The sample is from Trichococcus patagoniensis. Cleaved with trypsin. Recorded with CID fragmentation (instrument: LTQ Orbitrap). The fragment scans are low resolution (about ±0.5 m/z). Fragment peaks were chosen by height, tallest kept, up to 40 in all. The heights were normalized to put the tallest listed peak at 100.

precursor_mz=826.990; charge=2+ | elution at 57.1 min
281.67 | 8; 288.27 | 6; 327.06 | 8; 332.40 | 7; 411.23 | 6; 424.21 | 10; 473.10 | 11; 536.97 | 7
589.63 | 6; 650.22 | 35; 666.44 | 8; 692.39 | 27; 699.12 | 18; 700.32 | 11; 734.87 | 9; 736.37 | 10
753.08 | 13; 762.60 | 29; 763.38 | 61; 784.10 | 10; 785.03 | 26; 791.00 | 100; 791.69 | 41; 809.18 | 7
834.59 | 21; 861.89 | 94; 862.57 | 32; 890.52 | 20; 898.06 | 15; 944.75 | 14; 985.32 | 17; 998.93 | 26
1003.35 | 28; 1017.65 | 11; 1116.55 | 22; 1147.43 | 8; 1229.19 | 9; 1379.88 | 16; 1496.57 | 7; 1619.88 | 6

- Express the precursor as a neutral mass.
  Neutral mass = 2 × (m/z − 1.00728) = 1651.965 Da.

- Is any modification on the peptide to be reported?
  No, there is none to report.

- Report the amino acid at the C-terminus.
  That is arginine (R).

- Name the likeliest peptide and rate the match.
  ALAPALLLVPGMSLMR
Confidence in the match: near certain
Could also be: none close

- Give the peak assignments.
  y2-H2O (288.27) | b5 (424.21) | b7 (650.22) | y14++ (734.87) | b8 (763.38) | y15++ (791.69) | a9 (834.59) | b9 (862.57) | y8 (890.52) | y9-H2O (985.32) | y9 (1003.35) | y10 (1116.55) | b12 (1147.43)